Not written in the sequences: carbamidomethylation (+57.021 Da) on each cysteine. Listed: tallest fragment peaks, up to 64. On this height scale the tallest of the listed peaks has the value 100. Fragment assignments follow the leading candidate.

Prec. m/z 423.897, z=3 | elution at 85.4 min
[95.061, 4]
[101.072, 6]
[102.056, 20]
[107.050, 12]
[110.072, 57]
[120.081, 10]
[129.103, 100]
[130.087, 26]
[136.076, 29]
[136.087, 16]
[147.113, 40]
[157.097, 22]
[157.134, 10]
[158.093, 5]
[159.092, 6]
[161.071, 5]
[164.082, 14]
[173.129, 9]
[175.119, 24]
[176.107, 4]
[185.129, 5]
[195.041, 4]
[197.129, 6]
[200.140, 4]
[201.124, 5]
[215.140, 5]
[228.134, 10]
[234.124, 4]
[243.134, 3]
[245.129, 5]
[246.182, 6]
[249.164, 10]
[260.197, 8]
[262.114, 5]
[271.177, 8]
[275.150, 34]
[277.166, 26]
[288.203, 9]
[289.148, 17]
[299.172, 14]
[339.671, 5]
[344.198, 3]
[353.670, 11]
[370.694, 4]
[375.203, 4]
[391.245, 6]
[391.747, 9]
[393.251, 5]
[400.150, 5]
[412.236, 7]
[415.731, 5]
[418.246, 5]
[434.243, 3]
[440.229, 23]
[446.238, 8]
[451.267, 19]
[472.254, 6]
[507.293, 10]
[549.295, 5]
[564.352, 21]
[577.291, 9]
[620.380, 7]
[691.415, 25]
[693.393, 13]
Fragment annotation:
Imm-E 102.056
Imm-H 110.072
Imm-Y 136.076
a_1 136.087
y_1-NH3 158.093
b_1 164.082
y_1 175.119
y_2-NH3 271.177
b_2 277.166
y_2 288.203
b_4^2 289.148
b_5^2 353.670
a_3 412.236
y_6^2 415.731
y_3-NH3 434.243
b_3 440.229
y_3 451.267
a_4 549.295
y_4 564.352
b_4 577.291
y_5 693.393
Candidates: {"[Delta:H(2)C(2)]-HLYHELYLR": "85%"}
Cleavages seen: 8 of 8 | Taxon: Caenorhabditis elegans | Residues whose order the peaks leave open: none

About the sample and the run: Species in the dataset: Caenorhabditis elegans and Homo sapiens. The digesting enzyme was trypsin. Mass spectrometer: Q Exactive HF. Fragmentation method: HCD.